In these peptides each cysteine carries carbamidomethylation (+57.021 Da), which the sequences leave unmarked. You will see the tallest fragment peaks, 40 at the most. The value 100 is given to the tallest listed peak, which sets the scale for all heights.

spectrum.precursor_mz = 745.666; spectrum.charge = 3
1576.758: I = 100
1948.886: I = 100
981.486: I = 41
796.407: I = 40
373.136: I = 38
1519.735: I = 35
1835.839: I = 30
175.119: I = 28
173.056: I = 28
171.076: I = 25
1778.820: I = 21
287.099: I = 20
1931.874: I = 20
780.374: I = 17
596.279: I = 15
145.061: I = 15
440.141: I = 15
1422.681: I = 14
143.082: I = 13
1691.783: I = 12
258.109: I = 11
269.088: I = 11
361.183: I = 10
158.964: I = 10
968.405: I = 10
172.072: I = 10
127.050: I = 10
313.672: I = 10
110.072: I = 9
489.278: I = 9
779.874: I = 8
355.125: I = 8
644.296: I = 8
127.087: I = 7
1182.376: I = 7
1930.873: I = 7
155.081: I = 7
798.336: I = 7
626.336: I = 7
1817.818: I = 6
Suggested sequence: DGNP[+15.9949]GSDGPP[+15.9949]GRDGQP[+15.9949]GHKGER
Confidence: fair, 75%
Neutral mass: 2233.976 Da
Fragment matches: 175.119 y1+ | 361.183 y3+ | 489.278 y4+ | 626.336 y5+ | 313.672 y5++ | 796.407 y7+ | 981.486 y9+ | 1422.681 y13+ | 1519.735 y14+ | 1576.758 y15+ | 1691.783 y16+ | 1778.820 y17+ | 1835.839 y18+ | 1948.886 y19+ | 173.056 b2+ | 287.099 b3+ | 779.874 y15-H2O++ | 780.374 y15-NH3++ | 1817.818 y18-H2O+ | 1930.873 y19-H2O+ | 1931.874 y19-NH3+ | 269.088 b3-H2O+ | 440.141 b5-NH3+ | 145.061 a2+ | 127.087 internal-GP-CO | 143.082 internal-P[+15.9949]G-CO | 155.081 internal-GP | 171.076 internal-P[+15.9949]G | 172.072 internal-GN | 258.109 internal-P[+15.9949]GS | 373.136 internal-P[+15.9949]GSD | 596.279 internal-PP[+15.9949]GRDG | 110.072 immonium H

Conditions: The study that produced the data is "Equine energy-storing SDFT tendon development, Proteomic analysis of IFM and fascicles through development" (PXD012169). Organism: Equus caballus. The sample: material: superficial digital flexor tendon fascicles; time: 0-1 month. The protein sample was treated with trypsin for digestion. The data come from Q Exactive.